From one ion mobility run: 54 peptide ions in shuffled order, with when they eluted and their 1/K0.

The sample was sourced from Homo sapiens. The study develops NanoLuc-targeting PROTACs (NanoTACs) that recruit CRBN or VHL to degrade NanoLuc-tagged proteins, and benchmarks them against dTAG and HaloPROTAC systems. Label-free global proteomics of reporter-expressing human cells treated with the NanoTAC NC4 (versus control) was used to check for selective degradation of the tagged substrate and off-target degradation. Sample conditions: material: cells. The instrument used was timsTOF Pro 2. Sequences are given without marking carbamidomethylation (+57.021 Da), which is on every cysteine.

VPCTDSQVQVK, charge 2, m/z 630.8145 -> 1/K0 0.907, RT 39.7 min
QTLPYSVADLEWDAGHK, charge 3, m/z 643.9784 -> 1/K0 0.923, RT 89.2 min
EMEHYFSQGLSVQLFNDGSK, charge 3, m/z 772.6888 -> 1/K0 0.987, RT 93.4 min
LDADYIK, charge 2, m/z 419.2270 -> 1/K0 0.800, RT 68.4 min
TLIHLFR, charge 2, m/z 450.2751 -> 1/K0 0.812, RT 65.0 min
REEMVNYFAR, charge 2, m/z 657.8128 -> 1/K0 0.916, RT 55.2 min
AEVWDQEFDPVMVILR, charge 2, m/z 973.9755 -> 1/K0 1.118, RT 112.3 min
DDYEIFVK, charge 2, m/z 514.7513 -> 1/K0 0.837, RT 73.2 min
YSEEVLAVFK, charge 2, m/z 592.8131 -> 1/K0 0.871, RT 84.1 min
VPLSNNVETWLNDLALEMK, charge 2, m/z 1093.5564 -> 1/K0 1.220, RT 115.0 min
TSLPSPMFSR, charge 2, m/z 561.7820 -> 1/K0 0.862, RT 67.9 min
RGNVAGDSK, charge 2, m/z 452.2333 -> 1/K0 0.760, RT 6.2 min
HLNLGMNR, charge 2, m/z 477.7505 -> 1/K0 0.802, RT 38.4 min
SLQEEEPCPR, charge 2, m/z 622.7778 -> 1/K0 0.885, RT 40.0 min
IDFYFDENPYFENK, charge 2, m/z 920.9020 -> 1/K0 1.079, RT 98.9 min
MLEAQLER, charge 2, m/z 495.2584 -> 1/K0 0.827, RT 49.1 min
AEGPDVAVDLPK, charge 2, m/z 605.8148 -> 1/K0 0.928, RT 66.3 min
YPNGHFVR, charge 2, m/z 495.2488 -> 1/K0 0.812, RT 36.3 min
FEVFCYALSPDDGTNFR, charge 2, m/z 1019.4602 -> 1/K0 1.158, RT 99.1 min
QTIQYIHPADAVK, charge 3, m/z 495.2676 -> 1/K0 0.803, RT 53.2 min
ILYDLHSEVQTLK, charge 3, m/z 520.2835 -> 1/K0 0.785, RT 74.1 min
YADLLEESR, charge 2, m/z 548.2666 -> 1/K0 0.855, RT 58.1 min
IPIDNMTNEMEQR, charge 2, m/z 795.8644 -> 1/K0 1.008, RT 69.1 min
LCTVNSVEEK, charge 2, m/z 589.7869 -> 1/K0 0.878, RT 39.4 min
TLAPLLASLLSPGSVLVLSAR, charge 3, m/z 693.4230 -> 1/K0 1.010, RT 118.6 min
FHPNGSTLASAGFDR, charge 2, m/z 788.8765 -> 1/K0 1.005, RT 56.5 min
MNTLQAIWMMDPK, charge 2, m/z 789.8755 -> 1/K0 1.038, RT 100.4 min
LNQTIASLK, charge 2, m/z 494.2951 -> 1/K0 0.825, RT 48.3 min
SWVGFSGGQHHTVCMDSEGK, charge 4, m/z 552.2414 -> 1/K0 0.818, RT 56.6 min
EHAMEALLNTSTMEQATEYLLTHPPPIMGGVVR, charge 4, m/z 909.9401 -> 1/K0 1.050, RT 114.4 min
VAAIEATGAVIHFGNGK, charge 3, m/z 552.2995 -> 1/K0 0.836, RT 73.7 min
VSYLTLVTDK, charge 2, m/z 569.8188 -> 1/K0 0.872, RT 77.7 min
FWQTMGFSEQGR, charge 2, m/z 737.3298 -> 1/K0 0.977, RT 78.5 min
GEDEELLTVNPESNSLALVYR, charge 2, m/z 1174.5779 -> 1/K0 1.245, RT 98.9 min
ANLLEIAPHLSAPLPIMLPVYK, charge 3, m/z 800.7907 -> 1/K0 0.944, RT 110.8 min
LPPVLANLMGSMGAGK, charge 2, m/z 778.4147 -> 1/K0 1.028, RT 106.2 min
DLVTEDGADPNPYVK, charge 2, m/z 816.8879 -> 1/K0 1.019, RT 69.2 min
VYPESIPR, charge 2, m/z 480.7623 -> 1/K0 0.789, RT 47.9 min
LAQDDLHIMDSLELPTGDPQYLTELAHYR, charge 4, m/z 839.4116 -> 1/K0 0.984, RT 106.6 min
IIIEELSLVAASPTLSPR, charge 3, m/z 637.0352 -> 1/K0 0.942, RT 104.3 min
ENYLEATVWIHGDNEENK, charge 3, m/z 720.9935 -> 1/K0 0.869, RT 83.7 min
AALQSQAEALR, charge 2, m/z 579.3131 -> 1/K0 0.886, RT 46.8 min
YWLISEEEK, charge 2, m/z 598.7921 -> 1/K0 0.913, RT 75.3 min
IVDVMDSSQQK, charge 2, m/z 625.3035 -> 1/K0 0.898, RT 47.2 min
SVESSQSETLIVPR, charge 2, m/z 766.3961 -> 1/K0 0.978, RT 60.8 min
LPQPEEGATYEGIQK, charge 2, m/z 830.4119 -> 1/K0 1.018, RT 58.8 min
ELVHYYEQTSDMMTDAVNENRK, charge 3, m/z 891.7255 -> 1/K0 1.061, RT 79.0 min
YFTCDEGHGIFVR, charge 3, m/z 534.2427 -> 1/K0 0.815, RT 66.2 min
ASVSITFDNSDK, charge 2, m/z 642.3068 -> 1/K0 0.901, RT 57.9 min
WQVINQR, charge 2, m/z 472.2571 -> 1/K0 0.807, RT 47.3 min
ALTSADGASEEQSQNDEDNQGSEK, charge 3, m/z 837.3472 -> 1/K0 0.928, RT 39.6 min
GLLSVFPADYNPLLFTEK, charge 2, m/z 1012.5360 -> 1/K0 1.158, RT 111.8 min
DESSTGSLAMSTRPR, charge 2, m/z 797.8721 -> 1/K0 1.022, RT 43.6 min
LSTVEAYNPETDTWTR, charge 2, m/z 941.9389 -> 1/K0 1.077, RT 76.5 min